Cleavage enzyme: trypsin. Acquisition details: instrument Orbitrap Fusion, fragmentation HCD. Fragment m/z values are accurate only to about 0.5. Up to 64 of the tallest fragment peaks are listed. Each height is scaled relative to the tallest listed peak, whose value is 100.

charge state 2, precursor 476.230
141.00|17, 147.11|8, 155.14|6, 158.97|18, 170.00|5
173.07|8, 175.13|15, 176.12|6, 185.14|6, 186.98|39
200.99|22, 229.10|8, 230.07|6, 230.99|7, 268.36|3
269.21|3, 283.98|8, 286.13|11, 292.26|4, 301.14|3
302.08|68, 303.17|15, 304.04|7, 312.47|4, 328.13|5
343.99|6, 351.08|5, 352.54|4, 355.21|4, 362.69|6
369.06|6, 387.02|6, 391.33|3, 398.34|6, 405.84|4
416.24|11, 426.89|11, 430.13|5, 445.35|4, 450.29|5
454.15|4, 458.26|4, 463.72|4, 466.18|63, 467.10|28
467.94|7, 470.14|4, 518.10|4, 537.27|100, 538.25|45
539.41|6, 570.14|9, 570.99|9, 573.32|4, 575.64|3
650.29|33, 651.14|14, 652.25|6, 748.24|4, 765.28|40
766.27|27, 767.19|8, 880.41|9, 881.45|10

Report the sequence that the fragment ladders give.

The uncharged mass of the precursor at m/z 476.230 (2+) is 950.445 Da.

In the y series, reading runs from the C-terminus and begins at water plus a proton (19.018):
y1 175.13: +156.11 = R
y2 303.17: +128.04 = K/Q
y3 466.18: +163.01 = Y
y4 537.27: +71.09 = A
y5 650.29: +113.02 = L/I
y6 765.28: +114.99 = D
y7 880.41: +115.13 = D
Gap from the last y ion to MH+: 71.04 = A

b ladder, starting at 1.007 for a proton, read from the N-terminus:
b(n) 186.98: +185.97 = maybe W, or A + D, or E + G, or S + V; order not shown
b(n) 302.08: +115.10 = D

The matching sequence is ADDLAYQR, which has a calculated mass of 950.446 Da. The steps do not tell L from I or K from Q, so the letters chosen there are not shown by the ladders.

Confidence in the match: 0.99
Marked peaks:
mz,ion
158.97,a2
175.13,y1
186.98,b2
283.98,b3-H2O
286.13,y2-NH3
302.08,b3
303.17,y2
466.18,y3
537.27,y4
538.25,y4 13C
650.29,y5
651.14,y5 13C
765.28,y6
880.41,y7